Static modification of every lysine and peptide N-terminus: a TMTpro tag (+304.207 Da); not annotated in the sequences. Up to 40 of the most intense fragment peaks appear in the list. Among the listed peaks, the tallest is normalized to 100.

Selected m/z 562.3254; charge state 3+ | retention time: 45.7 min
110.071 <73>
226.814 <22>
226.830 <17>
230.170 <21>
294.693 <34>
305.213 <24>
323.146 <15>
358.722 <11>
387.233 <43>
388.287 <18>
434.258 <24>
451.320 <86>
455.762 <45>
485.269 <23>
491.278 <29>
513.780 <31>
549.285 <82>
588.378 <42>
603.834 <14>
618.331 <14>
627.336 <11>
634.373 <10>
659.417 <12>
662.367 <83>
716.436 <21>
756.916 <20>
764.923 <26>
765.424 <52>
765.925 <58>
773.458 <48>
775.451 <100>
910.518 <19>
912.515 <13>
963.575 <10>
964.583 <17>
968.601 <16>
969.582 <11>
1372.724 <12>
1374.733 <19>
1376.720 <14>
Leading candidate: EDLLHGGAHK [99%]
Modified residues: only the fixed ones | Elemental formula: C62[13C]14H123N17[15N]4O21 | Precursor mass error: -0.6 ppm | Intensity explained: 68% | Residues the ladder does not order: none
Assigned peaks: 110.071 (immonium H), 294.693 (y2++), 305.213 (whole tag), 323.146 (HGGA internal), 358.722 (y4++), 387.233 (y5++), 434.258 (b1), 451.320 (y1), 455.762 (y6++), 485.269 (b6++), 513.780 (b7++), 549.285 (b2), 588.378 (y2), 634.373 (a3), 659.417 (y3), 662.367 (b3), 716.436 (y4), 773.458 (y5), 775.451 (b4), 910.518 (y6), 912.515 (b5)

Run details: The protein sample was treated with trypsin for digestion. Data acquired on Orbitrap Fusion Lumos.